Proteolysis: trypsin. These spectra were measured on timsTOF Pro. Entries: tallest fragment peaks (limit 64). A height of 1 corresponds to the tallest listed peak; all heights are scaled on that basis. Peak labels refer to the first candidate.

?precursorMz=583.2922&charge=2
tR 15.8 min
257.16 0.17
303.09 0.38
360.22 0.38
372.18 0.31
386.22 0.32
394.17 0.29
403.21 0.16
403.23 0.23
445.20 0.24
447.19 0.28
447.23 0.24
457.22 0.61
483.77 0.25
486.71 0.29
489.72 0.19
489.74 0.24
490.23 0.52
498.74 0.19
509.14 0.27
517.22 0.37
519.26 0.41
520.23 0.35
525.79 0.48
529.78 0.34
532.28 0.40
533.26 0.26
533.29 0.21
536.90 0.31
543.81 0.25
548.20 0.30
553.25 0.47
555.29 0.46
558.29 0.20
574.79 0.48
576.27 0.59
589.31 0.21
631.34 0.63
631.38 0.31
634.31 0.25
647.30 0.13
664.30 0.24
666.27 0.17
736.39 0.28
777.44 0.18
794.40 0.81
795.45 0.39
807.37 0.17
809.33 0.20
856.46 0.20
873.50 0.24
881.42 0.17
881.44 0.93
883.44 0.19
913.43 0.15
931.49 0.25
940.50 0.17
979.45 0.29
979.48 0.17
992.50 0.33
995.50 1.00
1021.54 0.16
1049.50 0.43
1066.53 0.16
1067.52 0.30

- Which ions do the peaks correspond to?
  257.16: a3
372.18: b4
403.23: y3
489.74: y8-NH3^2
532.28: y4
574.79: prec-NH3^2
631.34: y5
634.31: b6
794.40: y6
881.44: y7
995.50: y8
1049.50: y9-NH3
1066.53: y9

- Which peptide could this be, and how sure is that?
  VANSYVEQQK (confidence 0.99)

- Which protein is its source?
  histidine kinase (ntrY, A0A0H3C8W0), residues 152 to 161.

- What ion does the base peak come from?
  Ion y8 is the peak at m/z 995.50: the last 8 residues (NSYVEQQK), charge 1+.